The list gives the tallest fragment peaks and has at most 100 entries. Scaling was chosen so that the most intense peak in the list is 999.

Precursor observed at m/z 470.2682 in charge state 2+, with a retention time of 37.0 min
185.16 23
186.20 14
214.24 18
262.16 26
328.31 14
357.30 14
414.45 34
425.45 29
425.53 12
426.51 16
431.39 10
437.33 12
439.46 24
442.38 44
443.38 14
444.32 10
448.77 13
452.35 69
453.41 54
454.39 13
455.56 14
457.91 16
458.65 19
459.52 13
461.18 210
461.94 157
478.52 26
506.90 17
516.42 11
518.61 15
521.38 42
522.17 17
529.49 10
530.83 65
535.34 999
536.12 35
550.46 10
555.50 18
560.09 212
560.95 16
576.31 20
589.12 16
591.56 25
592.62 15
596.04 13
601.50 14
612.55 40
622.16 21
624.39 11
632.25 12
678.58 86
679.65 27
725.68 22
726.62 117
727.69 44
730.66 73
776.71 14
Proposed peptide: unknown
Measured neutral mass: 938.522 Da

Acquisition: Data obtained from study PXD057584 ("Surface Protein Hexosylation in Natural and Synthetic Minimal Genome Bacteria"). The study's record names Mycoplasmoides genitalium G37 and Mycoplasma mycoides subsp. capri str. GM12. Sample details: strain: JCVI-Syn3A; material: membrane-enriched cell fraction; genotype: synthetic minimal genome; medium: SP4 medium with 3 mg/mL maltose; time: stationary phase; extract: trypsin/Lys-C digest, C18 cleanup. Protease used: trypsin. Which instrument? LTQ Orbitrap Velos Pro. Fragments were measured at unit resolution, so match them within 0.5 m/z.